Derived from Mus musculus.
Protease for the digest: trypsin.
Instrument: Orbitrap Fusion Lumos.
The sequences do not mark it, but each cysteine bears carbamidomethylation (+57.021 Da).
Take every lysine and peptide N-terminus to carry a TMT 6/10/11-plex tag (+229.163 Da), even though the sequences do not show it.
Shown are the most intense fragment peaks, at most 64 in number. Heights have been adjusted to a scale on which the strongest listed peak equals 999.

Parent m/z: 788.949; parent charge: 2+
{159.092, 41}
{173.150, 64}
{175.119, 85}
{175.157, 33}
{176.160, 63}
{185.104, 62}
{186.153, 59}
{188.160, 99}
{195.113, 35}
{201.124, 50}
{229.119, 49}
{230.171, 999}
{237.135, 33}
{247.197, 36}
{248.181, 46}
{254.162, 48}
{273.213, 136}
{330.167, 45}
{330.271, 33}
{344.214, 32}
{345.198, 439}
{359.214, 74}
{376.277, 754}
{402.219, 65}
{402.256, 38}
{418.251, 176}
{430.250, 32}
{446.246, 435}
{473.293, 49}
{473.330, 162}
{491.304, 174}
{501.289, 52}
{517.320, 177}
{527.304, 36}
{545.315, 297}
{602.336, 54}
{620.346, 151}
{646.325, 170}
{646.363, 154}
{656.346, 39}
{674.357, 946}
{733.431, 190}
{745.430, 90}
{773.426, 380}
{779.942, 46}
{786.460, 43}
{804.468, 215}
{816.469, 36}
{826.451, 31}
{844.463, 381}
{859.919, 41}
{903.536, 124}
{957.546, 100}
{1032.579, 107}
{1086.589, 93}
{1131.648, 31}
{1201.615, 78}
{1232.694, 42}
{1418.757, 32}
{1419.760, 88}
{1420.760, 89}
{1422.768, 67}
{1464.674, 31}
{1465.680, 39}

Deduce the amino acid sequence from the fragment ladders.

The neutral mass is 1575.883 Da for the 2+ precursor at m/z 788.949.

y ions read from the C-terminal end; the starting point is water plus a proton (19.018):
y1 376.277: +357.259 = K(+229.16)
y2 491.304: +115.027 = D
y3 620.346: +129.042 = E
y4 733.431: +113.085 = L/I
y5 804.468: +71.037 = A
y6 903.536: +99.068 = V
y7 1032.579: +129.043 = E
y8 1131.648: +99.069 = V
y9 1232.694: +101.046 = T
Delta (MH+ - last y): 344.20 = D with the terminal +229.16

b ions, from the N-terminus, starting at a proton (1.007):
b1 345.198: +344.191 = D with the terminal +229.16
b2 446.246: +101.048 = T
b3 545.315: +99.069 = V
b4 674.357: +129.042 = E
b5 773.426: +99.069 = V
b6 844.463: +71.037 = A
b7 957.546: +113.083 = L/I
b8 1086.589: +129.043 = E
b9 1201.615: +115.026 = D
Subtract the last b ion from the whole peptide (MH+, less water): 357.27 = K(+229.16)

The match is the peptide DTVEVALEDK. Its calculated mass is 1575.876 Da. Caveat: nothing in these steps tells L from I.

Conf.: 0.99
Interpreted peaks: 376.28 (y1 +K) | 491.30 (y2 +D) | 620.35 (y3 +E) | 733.43 (y4 +L) | 804.47 (y5 +A) | 903.54 (y6 +V) | 1032.58 (y7 +E) | 1131.65 (y8 +V) | 1232.69 (y9 +T) | 345.20 (b1 +D) | 446.25 (b2 +T) | 545.32 (b3 +V) | 674.36 (b4 +E) | 773.43 (b5 +V) | 844.46 (b6 +A) | 957.55 (b7 +L) | 1086.59 (b8 +E) | 1201.62 (b9 +D) | 473.29 (y2-18) | 602.34 (y3-18) | 786.46 (y5-18) | 527.30 (b3-18) | 656.35 (b4-18) | 826.45 (b6-18) | 418.25 (a2) | 517.32 (a3) | 646.36 (a4) | 745.43 (a5) | 816.47 (a6) | 779.94 (parent-18^2) | 201.12 (TV internal) | 229.12 (VE internal) | 330.17 (TVE internal) | 230.17 (cleaved tag)